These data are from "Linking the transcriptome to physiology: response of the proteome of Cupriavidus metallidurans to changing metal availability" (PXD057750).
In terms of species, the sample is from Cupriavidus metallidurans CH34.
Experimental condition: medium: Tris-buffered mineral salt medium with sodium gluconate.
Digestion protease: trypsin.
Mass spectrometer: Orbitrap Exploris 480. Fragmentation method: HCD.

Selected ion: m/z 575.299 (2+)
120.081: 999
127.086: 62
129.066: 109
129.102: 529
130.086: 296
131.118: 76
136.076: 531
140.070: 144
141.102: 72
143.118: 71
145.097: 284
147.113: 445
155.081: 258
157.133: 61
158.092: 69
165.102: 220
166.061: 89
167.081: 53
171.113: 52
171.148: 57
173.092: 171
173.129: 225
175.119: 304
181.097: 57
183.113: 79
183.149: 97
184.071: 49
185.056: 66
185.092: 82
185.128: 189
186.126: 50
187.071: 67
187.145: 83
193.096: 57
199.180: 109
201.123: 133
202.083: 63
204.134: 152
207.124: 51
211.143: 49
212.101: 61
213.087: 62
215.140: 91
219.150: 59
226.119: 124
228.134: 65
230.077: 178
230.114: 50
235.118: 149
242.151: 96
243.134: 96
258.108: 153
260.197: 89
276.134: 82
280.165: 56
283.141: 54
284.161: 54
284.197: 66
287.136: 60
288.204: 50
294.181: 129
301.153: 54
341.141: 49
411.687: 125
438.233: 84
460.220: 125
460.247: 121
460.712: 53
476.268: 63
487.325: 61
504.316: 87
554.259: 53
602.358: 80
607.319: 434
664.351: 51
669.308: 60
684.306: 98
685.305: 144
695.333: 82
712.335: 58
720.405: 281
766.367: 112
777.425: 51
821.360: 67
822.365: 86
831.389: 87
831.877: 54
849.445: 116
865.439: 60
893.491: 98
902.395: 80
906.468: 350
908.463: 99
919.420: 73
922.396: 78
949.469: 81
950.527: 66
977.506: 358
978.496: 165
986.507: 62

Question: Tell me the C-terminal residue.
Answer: That is arginine (R).

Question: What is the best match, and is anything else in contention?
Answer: ATAGEIFGVER [99%]

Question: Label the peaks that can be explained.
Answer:
120.08	immonium F
145.10	a2
155.08	b2-H2O
158.09	y1-NH3
173.09	b2
175.12	y1
212.10	internal-TAG-H2O
226.12	b3-H2O
230.11	internal-TAG
258.11	internal-AGE
283.14	b4-H2O
287.14	y2-NH3
301.15	b4
460.25	y4
607.32	y5
720.41	y6
849.45	y7
906.47	y8
977.51	y9